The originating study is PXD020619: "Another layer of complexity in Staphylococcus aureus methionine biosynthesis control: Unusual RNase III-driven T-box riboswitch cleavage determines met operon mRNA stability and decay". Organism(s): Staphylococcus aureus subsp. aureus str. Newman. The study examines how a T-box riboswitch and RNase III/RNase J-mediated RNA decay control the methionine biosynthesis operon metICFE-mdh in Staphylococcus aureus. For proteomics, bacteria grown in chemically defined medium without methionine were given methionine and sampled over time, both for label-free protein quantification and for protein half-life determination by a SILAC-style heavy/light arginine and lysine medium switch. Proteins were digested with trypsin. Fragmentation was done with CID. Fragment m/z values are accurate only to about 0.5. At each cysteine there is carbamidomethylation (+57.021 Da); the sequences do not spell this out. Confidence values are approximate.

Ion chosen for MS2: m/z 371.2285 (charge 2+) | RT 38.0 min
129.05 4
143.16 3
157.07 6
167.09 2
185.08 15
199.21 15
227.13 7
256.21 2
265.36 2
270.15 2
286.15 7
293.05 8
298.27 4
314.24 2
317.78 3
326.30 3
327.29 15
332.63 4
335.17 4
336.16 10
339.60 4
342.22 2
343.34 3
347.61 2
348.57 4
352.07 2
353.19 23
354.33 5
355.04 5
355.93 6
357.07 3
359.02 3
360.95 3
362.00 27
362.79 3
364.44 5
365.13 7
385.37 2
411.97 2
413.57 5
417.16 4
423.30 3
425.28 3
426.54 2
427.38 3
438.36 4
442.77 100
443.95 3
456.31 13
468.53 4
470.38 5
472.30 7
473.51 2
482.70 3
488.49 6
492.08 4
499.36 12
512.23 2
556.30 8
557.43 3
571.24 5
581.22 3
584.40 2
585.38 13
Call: GVISSIR[Label:13C(6)15N(4)]
Assignment confidence: secure, 99%
Modified residues: a heavy SILAC label on R7
Error: +0.6 ppm
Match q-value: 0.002
Protein match: Elongation factor 4 (lepA, A6QHC7)
Position in protein: 214-220
Measured neutral mass: 740.442 Da
Order not shown by the fragments: G1-V2
Annotated peaks:
| m/z | ion |
|---|---|
| 185.08 | y1 |
| 298.27 | y2 |
| 385.37 | y3 |
| 472.30 | y4 |
| 585.38 | y5 |
| 157.07 | b2 |
| 270.15 | b3 |
| 129.05 | a2 |
| 362.00 | precursor-H2O^2+ |